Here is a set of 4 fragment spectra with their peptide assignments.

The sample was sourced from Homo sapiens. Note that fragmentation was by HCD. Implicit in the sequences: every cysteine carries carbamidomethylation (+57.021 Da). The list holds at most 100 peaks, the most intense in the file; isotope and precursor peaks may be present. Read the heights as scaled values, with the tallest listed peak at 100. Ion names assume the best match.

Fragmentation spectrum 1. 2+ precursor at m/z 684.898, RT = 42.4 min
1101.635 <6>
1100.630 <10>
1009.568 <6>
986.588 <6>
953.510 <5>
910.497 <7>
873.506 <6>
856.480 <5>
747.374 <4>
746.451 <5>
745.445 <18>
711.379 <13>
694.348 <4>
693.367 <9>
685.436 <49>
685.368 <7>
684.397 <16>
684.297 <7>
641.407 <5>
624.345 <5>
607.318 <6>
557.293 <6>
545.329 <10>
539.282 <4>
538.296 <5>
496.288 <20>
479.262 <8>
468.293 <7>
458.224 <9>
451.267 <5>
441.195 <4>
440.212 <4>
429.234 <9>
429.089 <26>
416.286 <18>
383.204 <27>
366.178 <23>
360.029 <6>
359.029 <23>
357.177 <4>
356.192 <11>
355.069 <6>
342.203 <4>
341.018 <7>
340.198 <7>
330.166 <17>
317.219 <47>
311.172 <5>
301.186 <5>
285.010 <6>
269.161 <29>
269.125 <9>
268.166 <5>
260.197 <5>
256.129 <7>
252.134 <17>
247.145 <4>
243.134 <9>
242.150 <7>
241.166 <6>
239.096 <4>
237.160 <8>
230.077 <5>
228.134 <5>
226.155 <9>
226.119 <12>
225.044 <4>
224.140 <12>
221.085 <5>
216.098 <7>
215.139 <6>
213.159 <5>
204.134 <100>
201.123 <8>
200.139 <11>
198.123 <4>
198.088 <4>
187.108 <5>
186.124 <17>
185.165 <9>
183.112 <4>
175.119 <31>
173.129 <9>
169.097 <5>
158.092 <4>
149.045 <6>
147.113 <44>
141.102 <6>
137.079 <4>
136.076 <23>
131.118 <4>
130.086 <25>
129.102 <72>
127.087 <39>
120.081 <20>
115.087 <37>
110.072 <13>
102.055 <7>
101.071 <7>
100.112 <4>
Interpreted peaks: 147.113 [y1]; 204.134 [y2]; 317.219 [y3]; 416.286 [y4]; 545.329 [y5]; 745.445 [y7]; 873.506 [y8]; 986.588 [y9]; 1100.630 [y10]; 269.161 [b2]; 383.204 [b3]; 496.288 [b4]; 624.345 [b5]; 711.379 [b6]; 356.192 [b6++]; 953.510 [b8]; 129.102 [y1-H2O]; 130.086 [y1-NH3]; 186.124 [y2-H2O]; 187.108 [y2-NH3]; 856.480 [y8-NH3]; 252.134 [b2-NH3]; 366.178 [b3-NH3]; 479.262 [b4-NH3]; 607.318 [b5-NH3]; 693.367 [b6-H2O]; 694.348 [b6-NH3]; 241.166 [a2]; 468.293 [a4]; 173.129 [internal SL-CO]; 183.112 [internal SL-H2O]; 185.165 [internal VI-CO]; 198.088 [internal QS-H2O]; 200.139 [internal NI-CO]; 201.123 [internal SL]; 213.159 [internal VI]; 215.139 [internal LE-CO]; 216.098 [internal QS]; 228.134 [internal NI]; 242.150 [internal IQ]; 243.134 [internal LE]; 330.166 [internal SLE]; 342.203 [internal LEV]; 429.234 [internal SLEV]; 458.224 [internal QSLE]; 101.071 [imm. Q]; 102.055 [imm. E]; 746.451 [y7 isotope]; 1101.635 [y10 isotope]
Candidates:
1) [Carbamyl]-PKNIQSLEVIGK | 99%
Monoisotopic mass: 1367.7773 Da | Matched intensity: 58% | Source protein: Platelet basic protein (PPBP, P02775)

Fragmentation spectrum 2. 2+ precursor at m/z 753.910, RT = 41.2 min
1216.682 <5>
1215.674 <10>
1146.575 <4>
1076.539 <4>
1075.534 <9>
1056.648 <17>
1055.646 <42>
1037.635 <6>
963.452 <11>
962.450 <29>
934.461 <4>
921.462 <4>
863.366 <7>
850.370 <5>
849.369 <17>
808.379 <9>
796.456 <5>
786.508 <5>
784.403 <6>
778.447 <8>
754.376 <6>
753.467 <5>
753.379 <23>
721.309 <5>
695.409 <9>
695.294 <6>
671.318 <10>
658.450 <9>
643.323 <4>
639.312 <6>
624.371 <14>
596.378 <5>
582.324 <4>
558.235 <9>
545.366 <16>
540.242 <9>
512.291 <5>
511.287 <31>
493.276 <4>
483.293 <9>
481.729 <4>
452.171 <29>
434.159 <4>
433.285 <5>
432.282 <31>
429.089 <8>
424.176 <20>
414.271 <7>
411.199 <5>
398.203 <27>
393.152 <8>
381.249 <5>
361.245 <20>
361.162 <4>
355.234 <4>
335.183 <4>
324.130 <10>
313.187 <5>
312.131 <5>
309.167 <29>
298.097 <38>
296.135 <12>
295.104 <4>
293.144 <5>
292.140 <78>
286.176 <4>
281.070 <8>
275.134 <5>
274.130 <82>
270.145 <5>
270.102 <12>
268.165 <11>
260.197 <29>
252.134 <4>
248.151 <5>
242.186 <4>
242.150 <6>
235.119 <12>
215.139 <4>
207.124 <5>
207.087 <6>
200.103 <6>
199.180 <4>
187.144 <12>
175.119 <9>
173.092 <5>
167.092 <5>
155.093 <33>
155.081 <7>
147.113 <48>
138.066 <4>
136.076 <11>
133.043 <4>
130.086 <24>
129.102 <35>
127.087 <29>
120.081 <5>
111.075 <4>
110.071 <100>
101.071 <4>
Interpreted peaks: 147.113 [y1]; 260.197 [y2]; 361.245 [y3]; 432.282 [y4]; 545.366 [y5]; 658.450 [y6]; 786.508 [y7]; 1055.646 [y10]; 1215.674 [y11]; 155.081 [b2]; 292.140 [b3]; 452.171 [b4]; 721.309 [b7]; 361.162 [b7++]; 849.369 [b8]; 962.450 [b9]; 481.729 [b9++]; 1075.534 [b10]; 1146.575 [b11]; 129.102 [y1-H2O]; 130.086 [y1-NH3]; 242.186 [y2-H2O]; 414.271 [y4-H2O]; 1037.635 [y10-H2O]; 274.130 [b3-H2O]; 434.159 [b4-H2O]; 127.087 [a2]; 424.176 [a4]; 934.461 [a9]; 173.092 [internal TA]; 187.144 [internal TL-CO]; 200.103 [internal AQ]; 207.124 [internal PH-CO]; 215.139 [internal TL]; 235.119 [internal PH]; 242.150 [internal QL]; 252.134 [internal PTA-H2O]; 268.165 [internal IAT-H2O]; 270.102 [internal HC-CO]; 270.145 [internal PTA]; 286.176 [internal IAT]; 298.097 [internal HC]; 313.187 [internal AQL]; 355.234 [internal QLI]; 398.203 [internal PTAQ]; 511.287 [internal PTAQL]; 624.371 [internal PTAQLI]; 101.071 [imm. Q]; 110.071 [imm. H]; 133.043 [imm. C(cam)]; 111.075 [imm. H isotope]; 275.134 [b3-H2O isotope]; 293.144 [b3 isotope]; 433.285 [y4 isotope]; 512.291 [internal PTAQL isotope]; 850.370 [b8 isotope]; 963.452 [b9 isotope]; 1056.648 [y10 isotope]; 1076.539 [b10 isotope]; 1216.682 [y11 isotope]
Candidates:
1) GPHCPTAQLIATLK | 99%
Monoisotopic mass: 1505.8024 Da | Matched intensity: 75%

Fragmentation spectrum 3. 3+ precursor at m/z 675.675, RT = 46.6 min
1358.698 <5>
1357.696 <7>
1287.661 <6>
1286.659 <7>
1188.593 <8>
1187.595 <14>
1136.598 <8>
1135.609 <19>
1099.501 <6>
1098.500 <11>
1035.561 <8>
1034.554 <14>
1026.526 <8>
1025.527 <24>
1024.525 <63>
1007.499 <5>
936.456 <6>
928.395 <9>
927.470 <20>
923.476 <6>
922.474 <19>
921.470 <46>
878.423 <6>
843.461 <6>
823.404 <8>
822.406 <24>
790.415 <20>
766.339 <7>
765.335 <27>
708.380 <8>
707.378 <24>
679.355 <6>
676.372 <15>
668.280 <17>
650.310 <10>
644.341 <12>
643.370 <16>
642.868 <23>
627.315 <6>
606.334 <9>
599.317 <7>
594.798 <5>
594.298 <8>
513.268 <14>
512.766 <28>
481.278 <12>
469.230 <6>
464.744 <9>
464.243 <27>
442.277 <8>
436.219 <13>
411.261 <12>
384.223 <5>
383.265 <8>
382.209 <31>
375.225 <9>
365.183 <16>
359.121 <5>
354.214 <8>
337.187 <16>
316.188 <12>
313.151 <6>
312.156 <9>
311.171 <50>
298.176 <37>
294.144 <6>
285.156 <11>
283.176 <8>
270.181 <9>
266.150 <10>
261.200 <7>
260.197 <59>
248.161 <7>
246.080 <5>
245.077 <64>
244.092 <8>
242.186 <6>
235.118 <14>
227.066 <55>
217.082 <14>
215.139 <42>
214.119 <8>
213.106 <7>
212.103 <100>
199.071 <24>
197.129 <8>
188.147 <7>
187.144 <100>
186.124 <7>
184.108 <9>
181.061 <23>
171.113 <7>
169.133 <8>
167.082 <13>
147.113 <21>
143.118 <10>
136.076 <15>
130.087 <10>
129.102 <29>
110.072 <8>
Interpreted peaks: 147.113 [y1]; 260.197 [y2]; 375.225 [y3]; 790.415 [y7]; 927.470 [y8]; 464.243 [y8++]; 1024.525 [y9]; 512.766 [y9++]; 1187.595 [y10]; 594.298 [y10++]; 1286.659 [y11]; 1357.696 [y12]; 679.355 [y12++]; 245.077 [b2]; 129.102 [y1-H2O]; 130.087 [y1-NH3]; 242.186 [y2-H2O]; 1007.499 [y9-NH3]; 227.066 [b2-H2O]; 650.310 [b6-H2O]; 217.082 [a2]; 270.181 [internal VAV]; 285.156 [internal NVA]; 311.171 [internal PNV]; 382.209 [internal PNVA]; 384.223 [internal NVAV]; 481.278 [internal PNVAV]; 644.341 [internal PNVAVY]; 110.072 [imm. H]; 136.076 [imm. Y]; 246.080 [b2 isotope]; 261.200 [y2 isotope]; 464.744 [y8++ isotope]; 513.268 [y9++ isotope]; 594.798 [y10++ isotope]; 1025.527 [y9 isotope]; 1026.526 [y9 2nd isotope]; 1188.593 [y10 isotope]; 1287.661 [y11 isotope]; 1358.698 [y12 isotope]
Candidates:
1) EDIPNVAVYPHNGMIDLK | 99%
Monoisotopic mass: 2024.0037 Da | Matched intensity: 44% | Source protein: Sodium/potassium-transporting ATPase subunit beta-3 (ATP1B3, P54709)

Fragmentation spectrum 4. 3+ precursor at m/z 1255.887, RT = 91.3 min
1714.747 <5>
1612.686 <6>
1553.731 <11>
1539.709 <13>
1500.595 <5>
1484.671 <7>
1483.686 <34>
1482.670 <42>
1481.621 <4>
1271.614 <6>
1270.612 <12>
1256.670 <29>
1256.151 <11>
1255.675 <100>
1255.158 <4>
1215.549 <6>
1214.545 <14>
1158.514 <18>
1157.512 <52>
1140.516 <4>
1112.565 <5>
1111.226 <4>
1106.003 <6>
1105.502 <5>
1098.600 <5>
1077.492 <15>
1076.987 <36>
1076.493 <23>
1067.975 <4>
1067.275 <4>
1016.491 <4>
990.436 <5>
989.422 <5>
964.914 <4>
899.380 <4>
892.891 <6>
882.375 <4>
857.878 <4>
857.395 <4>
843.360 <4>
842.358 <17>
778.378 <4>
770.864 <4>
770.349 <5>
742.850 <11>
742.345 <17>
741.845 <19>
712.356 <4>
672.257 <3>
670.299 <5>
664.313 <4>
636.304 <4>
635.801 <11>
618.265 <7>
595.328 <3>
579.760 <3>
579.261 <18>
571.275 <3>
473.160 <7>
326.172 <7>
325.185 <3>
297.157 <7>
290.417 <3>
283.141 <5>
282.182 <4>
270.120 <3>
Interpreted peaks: 270.120 [y2]; 618.265 [y6]; 842.358 [y8]; 989.422 [y9]; 1157.512 [y11]; 579.261 [y11++]; 1270.612 [y12]; 635.801 [y12++]; 1482.670 [y14]; 741.845 [y14++]; 1553.731 [y15]; 857.395 [y16++]; 892.891 [y17++]; 1076.493 [y21++]; 1067.975 [y21-NH3++]; 282.182 [internal PLA]; 297.157 [internal PQA]; 326.172 [internal PDL]; 579.760 [y11++ isotope]; 636.304 [y12++ isotope]; 742.345 [y14++ isotope]; 742.850 [y14++ 2nd isotope]; 843.360 [y8 isotope]; 1076.987 [y21++ isotope]; 1077.492 [y21++ 2nd isotope]; 1158.514 [y11 isotope]; 1271.614 [y12 isotope]; 1483.686 [y14 isotope]
Candidates:
1) DQDAGACEVNPLACLPQAAACAPDLPAFSHGGFSHN | 90%
Monoisotopic mass: 3764.6406 Da | Matched intensity: 56% | Source protein: Amine oxidase [copper-containing] 3 (AOC3, Q16853)